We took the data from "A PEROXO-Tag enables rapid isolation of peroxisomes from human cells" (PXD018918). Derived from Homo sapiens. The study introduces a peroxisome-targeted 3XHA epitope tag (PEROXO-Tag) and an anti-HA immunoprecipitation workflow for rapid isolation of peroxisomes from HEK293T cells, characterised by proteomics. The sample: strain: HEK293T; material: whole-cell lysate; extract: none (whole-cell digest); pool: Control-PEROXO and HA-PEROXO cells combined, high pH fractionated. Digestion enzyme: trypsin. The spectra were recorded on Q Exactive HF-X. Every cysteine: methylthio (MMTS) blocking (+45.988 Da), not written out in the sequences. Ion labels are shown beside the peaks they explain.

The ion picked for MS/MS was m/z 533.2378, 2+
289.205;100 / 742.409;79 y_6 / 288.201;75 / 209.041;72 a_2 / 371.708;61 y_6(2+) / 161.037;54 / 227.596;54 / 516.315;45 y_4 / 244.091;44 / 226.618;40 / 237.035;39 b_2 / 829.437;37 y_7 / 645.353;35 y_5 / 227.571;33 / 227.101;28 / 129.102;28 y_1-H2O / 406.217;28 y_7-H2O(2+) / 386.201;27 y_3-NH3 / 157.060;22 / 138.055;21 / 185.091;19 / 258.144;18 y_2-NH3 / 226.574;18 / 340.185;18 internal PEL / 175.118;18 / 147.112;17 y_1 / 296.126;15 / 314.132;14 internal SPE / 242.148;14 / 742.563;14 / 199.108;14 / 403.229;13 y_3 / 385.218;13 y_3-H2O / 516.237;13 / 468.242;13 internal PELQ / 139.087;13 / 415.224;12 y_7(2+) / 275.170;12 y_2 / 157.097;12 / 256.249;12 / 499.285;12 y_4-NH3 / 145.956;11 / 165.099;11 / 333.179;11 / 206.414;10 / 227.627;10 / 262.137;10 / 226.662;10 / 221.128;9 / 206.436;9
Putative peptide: SCSPELQQK 99%
Mods: only the fixed ones | Monoisotopic mass: 1064.4631 Da | Intensity explained: 45% | Bonds covered: 7 of 8 | Protein: Carbonyl reductase [NADPH] 1 (CBR1, P16152) | Residues: 149-157 | Species: Homo sapiens